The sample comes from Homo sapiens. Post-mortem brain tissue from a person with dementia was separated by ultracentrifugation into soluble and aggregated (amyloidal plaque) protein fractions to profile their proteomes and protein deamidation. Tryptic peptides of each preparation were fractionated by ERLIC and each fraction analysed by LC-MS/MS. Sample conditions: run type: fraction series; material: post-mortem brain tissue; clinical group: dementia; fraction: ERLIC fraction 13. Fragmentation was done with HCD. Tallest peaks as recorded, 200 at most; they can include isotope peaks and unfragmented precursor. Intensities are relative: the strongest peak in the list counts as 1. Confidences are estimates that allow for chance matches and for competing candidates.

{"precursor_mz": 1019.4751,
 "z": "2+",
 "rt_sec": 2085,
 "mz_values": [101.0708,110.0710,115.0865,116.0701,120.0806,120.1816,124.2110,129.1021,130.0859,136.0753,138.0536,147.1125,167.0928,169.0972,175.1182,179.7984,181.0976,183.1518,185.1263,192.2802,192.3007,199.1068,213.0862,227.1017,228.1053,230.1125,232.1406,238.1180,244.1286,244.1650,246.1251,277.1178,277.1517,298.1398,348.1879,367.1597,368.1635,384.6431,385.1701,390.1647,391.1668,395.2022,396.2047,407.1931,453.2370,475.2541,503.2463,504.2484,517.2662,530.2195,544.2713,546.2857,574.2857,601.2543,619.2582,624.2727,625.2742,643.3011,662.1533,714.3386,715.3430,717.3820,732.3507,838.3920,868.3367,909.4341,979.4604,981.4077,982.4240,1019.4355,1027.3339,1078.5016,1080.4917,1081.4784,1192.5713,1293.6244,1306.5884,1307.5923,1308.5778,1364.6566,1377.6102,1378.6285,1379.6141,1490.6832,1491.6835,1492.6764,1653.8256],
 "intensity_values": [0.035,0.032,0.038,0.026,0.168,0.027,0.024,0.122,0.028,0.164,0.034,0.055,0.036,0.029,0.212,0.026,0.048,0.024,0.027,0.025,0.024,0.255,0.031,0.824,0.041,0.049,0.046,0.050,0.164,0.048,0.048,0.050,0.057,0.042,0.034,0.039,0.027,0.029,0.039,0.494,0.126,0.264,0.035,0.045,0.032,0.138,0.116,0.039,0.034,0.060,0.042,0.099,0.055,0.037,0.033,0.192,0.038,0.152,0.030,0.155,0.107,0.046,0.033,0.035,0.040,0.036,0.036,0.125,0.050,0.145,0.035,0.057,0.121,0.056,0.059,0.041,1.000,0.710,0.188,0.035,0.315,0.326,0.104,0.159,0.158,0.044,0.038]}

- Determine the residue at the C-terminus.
  R (arginine).

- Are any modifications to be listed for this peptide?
  No, nothing to report.

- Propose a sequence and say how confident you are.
  GTPEYLAPEVLEDNDYGR, secure, 99%

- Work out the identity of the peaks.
  y11 1306.59
y11 M+1 1307.59
internal-PEY 390.16
y12 1377.61
y3 395.20
y1 175.12
y5 624.27
immonium Y 136.08
y13 1490.68
y13 M+1 1491.68
b7-H2O 714.34
b6-H2O 643.30
internal-PEY M+1 391.17
y8 981.41
y9 1080.49
internal-PEYL 503.25
b7-H2O M+1 715.34
b5-H2O 530.22
internal-PEYLA 574.29
b3-H2O 238.12
y2 232.14
y13 M+2 1492.68
internal-APE 298.14
y7 868.34
b4-H2O 367.16
internal-PEYL M+1 504.25
b4 385.17
y5 M+1 625.27
y3 M+1 396.20
internal-YLA 348.19
b7 732.35

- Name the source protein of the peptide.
  RAC-beta serine/threonine-protein kinase (AKT2, P31751), residues 312 to 329; number of other genes with the same peptide: 2.